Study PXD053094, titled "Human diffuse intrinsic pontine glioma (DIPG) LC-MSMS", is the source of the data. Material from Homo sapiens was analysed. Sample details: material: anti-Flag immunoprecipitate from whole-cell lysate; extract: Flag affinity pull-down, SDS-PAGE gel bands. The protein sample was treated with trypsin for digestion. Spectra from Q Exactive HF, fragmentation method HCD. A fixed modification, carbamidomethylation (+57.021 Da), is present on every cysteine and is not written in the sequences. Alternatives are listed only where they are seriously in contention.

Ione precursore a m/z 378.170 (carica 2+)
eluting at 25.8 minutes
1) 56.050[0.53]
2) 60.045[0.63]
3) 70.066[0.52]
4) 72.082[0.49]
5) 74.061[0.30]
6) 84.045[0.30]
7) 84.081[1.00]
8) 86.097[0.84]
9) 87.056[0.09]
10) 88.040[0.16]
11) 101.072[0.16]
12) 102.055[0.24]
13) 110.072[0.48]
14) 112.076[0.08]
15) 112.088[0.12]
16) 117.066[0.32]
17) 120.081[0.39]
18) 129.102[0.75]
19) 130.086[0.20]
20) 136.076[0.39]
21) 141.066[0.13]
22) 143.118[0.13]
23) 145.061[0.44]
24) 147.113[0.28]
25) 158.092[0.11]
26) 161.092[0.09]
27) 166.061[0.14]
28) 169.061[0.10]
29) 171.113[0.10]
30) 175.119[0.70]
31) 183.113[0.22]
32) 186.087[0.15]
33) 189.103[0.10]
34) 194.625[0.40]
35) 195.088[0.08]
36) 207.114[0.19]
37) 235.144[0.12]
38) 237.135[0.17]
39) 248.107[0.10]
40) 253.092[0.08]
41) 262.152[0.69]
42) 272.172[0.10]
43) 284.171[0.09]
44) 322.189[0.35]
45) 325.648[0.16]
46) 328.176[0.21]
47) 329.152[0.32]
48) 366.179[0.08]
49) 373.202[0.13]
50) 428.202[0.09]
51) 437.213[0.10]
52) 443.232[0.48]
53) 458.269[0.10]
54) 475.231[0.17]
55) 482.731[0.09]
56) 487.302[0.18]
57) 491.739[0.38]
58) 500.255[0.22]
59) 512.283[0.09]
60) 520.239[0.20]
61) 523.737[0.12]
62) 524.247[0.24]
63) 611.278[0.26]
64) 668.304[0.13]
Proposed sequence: SGSFDSR 95%
Modified residues: none
Intensity explained: 26%
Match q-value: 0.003
Source protein: Zinc finger CCCH domain-containing protein 13 (ZC3H13, Q5T200)
Protein positions: 1290-1296
Neutral mass: 754.325 Da
Residues whose order the peaks leave open: F4-D5
Ion assignments: a1 at 60.045, imm. D at 88.040, imm. R-NH3 at 112.088, a2 at 117.066, imm. F at 120.081, b2 at 145.061, y1-NH3 at 158.092, y1 at 175.119, y2 at 262.152, y6-H2O^2 at 325.648, y4 at 524.247, y5 at 611.278, y6 at 668.304